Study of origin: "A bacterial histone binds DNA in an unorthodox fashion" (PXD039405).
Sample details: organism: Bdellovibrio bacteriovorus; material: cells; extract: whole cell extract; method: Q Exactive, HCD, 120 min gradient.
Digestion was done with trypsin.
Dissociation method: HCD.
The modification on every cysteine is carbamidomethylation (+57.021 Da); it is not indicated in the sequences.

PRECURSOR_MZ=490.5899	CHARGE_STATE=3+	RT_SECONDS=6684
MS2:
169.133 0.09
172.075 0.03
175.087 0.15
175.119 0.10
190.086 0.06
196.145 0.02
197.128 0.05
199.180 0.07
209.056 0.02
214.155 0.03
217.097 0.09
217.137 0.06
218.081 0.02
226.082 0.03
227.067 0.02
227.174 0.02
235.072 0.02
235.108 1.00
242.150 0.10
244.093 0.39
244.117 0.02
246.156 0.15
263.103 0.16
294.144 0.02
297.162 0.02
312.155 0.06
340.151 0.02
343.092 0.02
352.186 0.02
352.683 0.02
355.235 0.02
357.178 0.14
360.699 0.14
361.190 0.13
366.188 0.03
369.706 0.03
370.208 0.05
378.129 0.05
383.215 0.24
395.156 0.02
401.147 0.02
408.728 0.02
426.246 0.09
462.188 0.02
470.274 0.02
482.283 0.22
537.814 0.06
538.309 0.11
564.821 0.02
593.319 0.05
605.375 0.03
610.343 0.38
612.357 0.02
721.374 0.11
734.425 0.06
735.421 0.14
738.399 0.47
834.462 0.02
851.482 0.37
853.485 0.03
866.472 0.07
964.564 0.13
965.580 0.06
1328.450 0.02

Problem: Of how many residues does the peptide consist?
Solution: Length: 12 residues.

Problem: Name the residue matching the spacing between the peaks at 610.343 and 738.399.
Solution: The gap amounts to 128.056; the matching residue is glutamine (Q) at residue mass 128.059.

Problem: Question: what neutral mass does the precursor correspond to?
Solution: In daltons, 1468.748, from (m/z − 1.00728) × 3.

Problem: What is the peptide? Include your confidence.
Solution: DFDQLLQQVHAR, 99%

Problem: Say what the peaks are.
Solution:
m/z 235.108: a2+
m/z 738.399: y6+
m/z 244.093: int DQ
m/z 610.343: y5+
m/z 851.482: y7+
m/z 383.215: y3+
m/z 482.283: y4+
m/z 263.103: b2+
m/z 246.156: y2+
m/z 357.178: int DQL
m/z 964.564: y8+
m/z 361.190: y6-NH3++
m/z 721.374: y6-NH3+
m/z 538.309: y9-NH3++
m/z 175.119: y1+
m/z 242.150: int QL
m/z 426.246: y7++
m/z 199.180: int LL-CO
m/z 378.129: b3+
m/z 593.319: y5-NH3+
m/z 370.208: int LQQ
m/z 366.188: y3-NH3+
m/z 369.706: y6++
m/z 214.155: int QL-CO
m/z 355.235: int QLL
m/z 297.162: y5-NH3++
m/z 834.462: y7-NH3+
m/z 227.174: int LL

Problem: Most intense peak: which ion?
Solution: The peak at m/z 235.108 is assigned to a2+, which represents the first 2 residues (DF), charge 1+, minus CO.

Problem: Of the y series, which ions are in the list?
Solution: y1, y2, y3, y4, y5, y6, y7 and y8.

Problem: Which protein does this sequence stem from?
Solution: Alpha-amylase (B9G79_07785, A0A1Z3N7P8, Bdellovibrio bacteriovorus), residues 83 to 94.

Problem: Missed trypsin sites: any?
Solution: It has none.